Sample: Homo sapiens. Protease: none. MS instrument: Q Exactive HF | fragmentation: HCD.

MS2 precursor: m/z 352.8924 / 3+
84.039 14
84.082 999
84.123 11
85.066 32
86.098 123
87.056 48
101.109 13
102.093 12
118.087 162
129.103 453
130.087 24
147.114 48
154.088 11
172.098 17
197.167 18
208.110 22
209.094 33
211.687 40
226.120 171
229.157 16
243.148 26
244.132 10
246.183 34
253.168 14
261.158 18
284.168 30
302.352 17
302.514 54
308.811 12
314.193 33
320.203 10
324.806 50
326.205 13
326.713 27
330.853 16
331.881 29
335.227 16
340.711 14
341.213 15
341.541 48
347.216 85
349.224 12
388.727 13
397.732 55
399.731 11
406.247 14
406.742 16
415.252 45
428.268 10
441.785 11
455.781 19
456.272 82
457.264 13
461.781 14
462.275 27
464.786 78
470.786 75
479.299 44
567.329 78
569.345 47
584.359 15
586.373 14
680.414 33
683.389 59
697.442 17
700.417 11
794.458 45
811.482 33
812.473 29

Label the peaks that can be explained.
118.087 is y1 +V; 246.183 is y2 +K; 464.786 is y8²⁺; 584.359 is b5; 697.442 is b6 +I; 349.224 is b6²⁺; 811.482 is b7 +N; 406.247 is b7²⁺; 229.157 is y2-NH3; 399.731 is y7-NH3²⁺; 455.781 is y8-H2O²⁺; 456.272 is y8-NH3²⁺; 567.329 is b5-NH3; 284.168 is b5-NH3²⁺; 680.414 is b6-NH3; 340.711 is b6-NH3²⁺; 794.458 is b7-NH3; 397.732 is b7-NH3²⁺; 461.781 is b8-NH3²⁺; 101.109 is a1; 347.216 is precursor-NH3³⁺; 84.082 is immonium K-NH3; 86.098 is immonium L/I; 87.056 is immonium N

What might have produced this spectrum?
KLRGEINKV (confidence 0.99)

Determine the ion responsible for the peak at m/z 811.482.
The peak at m/z 811.482 comes from b7, that is, the first 7 residues (KLRGEIN), charge 1+.

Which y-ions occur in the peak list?
y1, y2 and y8.